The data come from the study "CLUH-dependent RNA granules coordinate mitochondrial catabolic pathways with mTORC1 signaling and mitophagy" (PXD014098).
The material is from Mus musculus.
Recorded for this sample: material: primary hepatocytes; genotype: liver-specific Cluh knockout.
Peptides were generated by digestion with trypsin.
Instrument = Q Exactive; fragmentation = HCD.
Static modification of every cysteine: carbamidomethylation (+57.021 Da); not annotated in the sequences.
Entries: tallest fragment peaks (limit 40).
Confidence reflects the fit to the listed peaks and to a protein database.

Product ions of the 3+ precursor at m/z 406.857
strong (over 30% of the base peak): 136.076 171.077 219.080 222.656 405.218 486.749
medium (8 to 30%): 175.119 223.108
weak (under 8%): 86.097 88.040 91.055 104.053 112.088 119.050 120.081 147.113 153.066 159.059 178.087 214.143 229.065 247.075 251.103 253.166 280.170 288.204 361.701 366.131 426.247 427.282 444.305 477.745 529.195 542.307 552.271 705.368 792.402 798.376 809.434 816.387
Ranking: {"DMYSYDIRR": "99%"}
PTMs: none
Cleavages seen: 7 of 8
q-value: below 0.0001
Protein match: Sarcosine dehydrogenase, mitochondrial (Sardh, Q99LB7)
Measured neutral mass: 1217.549 Da
Order not shown by the fragments: I7-R8
Fragment matches: 486.75 -> y7++; 222.66 -> y3++; 136.08 -> Imm-Y; 219.08 -> a2; 405.22 -> y6++; 175.12 -> y1; 223.11 -> internal YS-CO; 477.75 -> y7-H2O++; 104.05 -> Imm-M; 792.40 -> y6-NH3; 247.08 -> b2; 361.70 -> y5++; 251.10 -> internal YS; 444.31 -> y3; 542.31 -> y4-NH3; 88.04 -> a1; 705.37 -> y5-NH3; 552.27 -> y8++; 86.10 -> Imm-L/I; 229.07 -> b2-H2O; 112.09 -> Imm-R-NH3; 280.17 -> y4++; 427.28 -> y3-NH3; 529.20 -> internal YSYD; 809.43 -> y6; 366.13 -> internal SYD; 214.14 -> y3-NH3++